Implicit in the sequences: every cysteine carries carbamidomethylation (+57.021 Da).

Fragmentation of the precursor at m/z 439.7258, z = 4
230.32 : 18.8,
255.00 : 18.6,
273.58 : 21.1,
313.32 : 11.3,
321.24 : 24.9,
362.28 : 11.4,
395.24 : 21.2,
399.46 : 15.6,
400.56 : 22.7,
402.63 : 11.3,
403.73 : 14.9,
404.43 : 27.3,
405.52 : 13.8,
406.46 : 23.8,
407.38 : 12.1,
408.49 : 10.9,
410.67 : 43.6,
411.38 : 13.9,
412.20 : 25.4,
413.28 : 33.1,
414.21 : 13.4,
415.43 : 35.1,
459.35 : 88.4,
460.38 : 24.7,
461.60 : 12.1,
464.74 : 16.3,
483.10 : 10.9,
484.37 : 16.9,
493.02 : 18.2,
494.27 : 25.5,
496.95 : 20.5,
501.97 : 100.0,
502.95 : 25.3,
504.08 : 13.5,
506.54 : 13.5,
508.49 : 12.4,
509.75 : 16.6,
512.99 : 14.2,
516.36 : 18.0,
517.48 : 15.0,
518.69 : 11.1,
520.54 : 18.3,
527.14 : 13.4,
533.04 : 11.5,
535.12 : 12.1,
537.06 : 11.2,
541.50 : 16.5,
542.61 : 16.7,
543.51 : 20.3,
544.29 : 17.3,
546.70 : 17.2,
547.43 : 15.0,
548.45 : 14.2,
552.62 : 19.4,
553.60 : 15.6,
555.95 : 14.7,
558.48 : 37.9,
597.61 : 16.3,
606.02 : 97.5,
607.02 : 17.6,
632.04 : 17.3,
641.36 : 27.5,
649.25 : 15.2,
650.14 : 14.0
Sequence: NHLEM[Oxidation]IGRNESPSKK, confident, 99%
Mods: oxidation on M5 | Precursor error: +0.4 ppm | Bond coverage: 9 of 14 | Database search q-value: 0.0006 | Precursor neutral mass: 1754.874 Da | Order not shown by the fragments: N1-E4, S13-K15
Fragment ions: 362.28 -> y3, 395.24 -> y7 2+, 406.46 -> b7 2+, 459.35 -> y4, 460.38 -> y4 M+1, 484.37 -> b8 2+, 494.27 -> b4, 501.97 -> y9 2+, 541.50 -> b9 2+, 558.48 -> y10 2+, 606.02 -> b10 2+, 632.04 -> y11 2+, 641.36 -> b5

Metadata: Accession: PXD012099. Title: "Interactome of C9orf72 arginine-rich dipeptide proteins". Origin (species): Drosophila melanogaster. Recorded for this sample: material: brain (adult neurons); genotype: elavGS-driven polyPR (90-100 repeats) with GSTAP tag; treatment: bait: polyPR; extract: tandem affinity purification (GSTAP). Peptides were generated by digestion with trypsin. The peptide ions were fragmented by CID; the mass spectrometer was LTQ Orbitrap Velos. Fragment m/z values are accurate only to about 0.5.